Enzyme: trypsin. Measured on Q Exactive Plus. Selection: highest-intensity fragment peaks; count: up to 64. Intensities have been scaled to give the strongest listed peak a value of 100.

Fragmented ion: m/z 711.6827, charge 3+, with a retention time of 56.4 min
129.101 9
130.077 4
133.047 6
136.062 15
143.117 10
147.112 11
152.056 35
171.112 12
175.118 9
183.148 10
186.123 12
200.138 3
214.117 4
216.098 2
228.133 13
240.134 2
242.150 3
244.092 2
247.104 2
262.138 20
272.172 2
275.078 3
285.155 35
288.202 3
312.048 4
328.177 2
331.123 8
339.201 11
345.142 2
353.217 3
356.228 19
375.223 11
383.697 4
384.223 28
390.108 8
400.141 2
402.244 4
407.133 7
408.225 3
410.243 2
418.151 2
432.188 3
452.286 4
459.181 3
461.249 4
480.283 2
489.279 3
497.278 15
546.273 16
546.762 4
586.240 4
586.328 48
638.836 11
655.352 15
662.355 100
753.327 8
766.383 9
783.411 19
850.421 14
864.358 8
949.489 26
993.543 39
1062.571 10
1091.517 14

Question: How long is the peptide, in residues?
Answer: The peptide is 20 residues long.

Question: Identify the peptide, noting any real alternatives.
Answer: GLNVIGASDQSPLQS(ph)PSNLR, very strong, 99%

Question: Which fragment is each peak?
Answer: y1 (175.118), y2 (288.202), y3 (402.244), y4 (489.279), y5 (586.328), y6 (753.327), y9 (1091.517), b2 (171.112), b3 (285.155), b4 (384.223), y6-H3PO4 (655.352), y6-H3PO4^2 (328.177), y7-H3PO4 (783.411), y7-NH3 (864.358), y7-H2O^2 (432.188), y9-H3PO4 (993.543), y9-H3PO4^2 (497.278), b5-NH3 (480.283), a2 (143.117), a4 (356.228), int(NV-CO) (186.123), int(LN-CO) (200.138), int(NV) (214.117), int(QS) (216.098), int(LN) (228.133), int(LQ) (242.150), int(DQ) (244.092), int(SDQ) (331.123), int(PLQ) (339.201)

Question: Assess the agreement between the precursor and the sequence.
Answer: Calculated m/z 711.6827 implies an error of 0.0 ppm.